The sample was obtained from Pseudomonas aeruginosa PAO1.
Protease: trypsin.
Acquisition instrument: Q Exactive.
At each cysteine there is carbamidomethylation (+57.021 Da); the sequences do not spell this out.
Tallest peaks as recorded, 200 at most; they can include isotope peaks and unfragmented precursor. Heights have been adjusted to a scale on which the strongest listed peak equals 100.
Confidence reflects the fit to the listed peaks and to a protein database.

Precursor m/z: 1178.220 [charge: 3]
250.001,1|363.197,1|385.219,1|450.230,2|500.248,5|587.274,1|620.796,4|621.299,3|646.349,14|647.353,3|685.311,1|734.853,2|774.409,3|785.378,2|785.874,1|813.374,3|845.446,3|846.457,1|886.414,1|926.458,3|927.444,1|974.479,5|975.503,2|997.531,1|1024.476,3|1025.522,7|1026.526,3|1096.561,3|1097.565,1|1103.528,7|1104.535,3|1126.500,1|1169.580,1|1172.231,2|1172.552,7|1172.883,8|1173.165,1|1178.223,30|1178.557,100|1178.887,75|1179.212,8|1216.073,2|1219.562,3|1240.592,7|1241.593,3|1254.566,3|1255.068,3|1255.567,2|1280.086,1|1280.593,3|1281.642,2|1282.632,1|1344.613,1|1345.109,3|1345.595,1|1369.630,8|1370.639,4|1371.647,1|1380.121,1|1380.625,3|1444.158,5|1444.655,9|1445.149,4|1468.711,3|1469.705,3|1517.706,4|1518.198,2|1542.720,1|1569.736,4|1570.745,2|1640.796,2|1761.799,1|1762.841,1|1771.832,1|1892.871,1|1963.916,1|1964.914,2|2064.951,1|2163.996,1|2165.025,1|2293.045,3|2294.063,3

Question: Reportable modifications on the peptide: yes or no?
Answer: No, none.

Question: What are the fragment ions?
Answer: y3 at 363.197 | y4 at 450.230 | y6 at 646.349 | y7 at 774.409 | y8 at 845.446 | y9 at 974.479 | y10 at 1103.528 | y11 at 1240.592 | y11(2+) at 620.796 | y12 at 1369.630 | y12(2+) at 685.311 | y13 at 1468.711 | y13(2+) at 734.853 | y14 at 1569.736 | y14(2+) at 785.378 | y15 at 1640.796 | y16 at 1771.832 | y16(2+) at 886.414 | y20(2+) at 1126.500 | y23(2+) at 1254.566 | b3 at 385.219 | b4 at 500.248 | b5 at 587.274 | b7 at 813.374 | b8 at 926.458 | b9 at 1025.522 | b10 at 1096.561 | b12 at 1281.642 | b17 at 1892.871 | b18 at 1963.916 | b19 at 2064.951 | b20 at 2163.996 | b21 at 2293.045 | b23(2+) at 1280.086 | b24(2+) at 1344.613 | b25(2+) at 1380.121 | b26(2+) at 1444.158 | b19-NH3(2+) at 1024.476 | a9 at 997.531 | p-H2O(3+) at 1172.231 | p-NH3(3+) at 1172.552 | p(3+) at 1178.223 | y11(2+) 13C at 621.299 | y6 13C at 647.353 | y14(2+) 13C at 785.874 | b9 13C at 1026.526 | b10 13C at 1097.565 | y10 13C at 1104.535 | p-NH3(3+) 13C at 1172.883 | p(3+) 13C at 1178.557 | p(3+) 13C2 at 1178.887 | p(3+) 13C3 at 1179.212 | y11 13C at 1241.593 | y23(2+) 13C at 1255.068 | y23(2+) 13C2 at 1255.567 | b23(2+) 13C at 1280.593 | b24(2+) 13C at 1345.109 | y12 13C at 1370.639 | y12 13C2 at 1371.647 | b25(2+) 13C at 1380.625 | b26(2+) 13C at 1444.655 | b26(2+) 13C2 at 1445.149 | y13 13C at 1469.705 | y14 13C at 1570.745 | b21 13C at 2294.063

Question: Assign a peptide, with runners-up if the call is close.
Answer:
- LRDDSPELVAGQTSYEMATVEHEEAQPVSSTR (0.99)

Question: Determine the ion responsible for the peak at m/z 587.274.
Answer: m/z 587.274 is identified as b5, representing the first 5 residues (LRDDS), charge 1+.

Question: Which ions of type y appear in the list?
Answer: y3, y4, y6, y7, y8, y9, y10, y11, y12, y13, y14, y15, y16, y20 and y23.

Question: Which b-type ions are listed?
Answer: b3, b4, b5, b7, b8, b9, b10, b12, b17, b18, b19, b20, b21, b23, b24, b25 and b26.

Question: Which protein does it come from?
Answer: Ribonuclease E (rne, Q9HZM8), residues 485 to 516.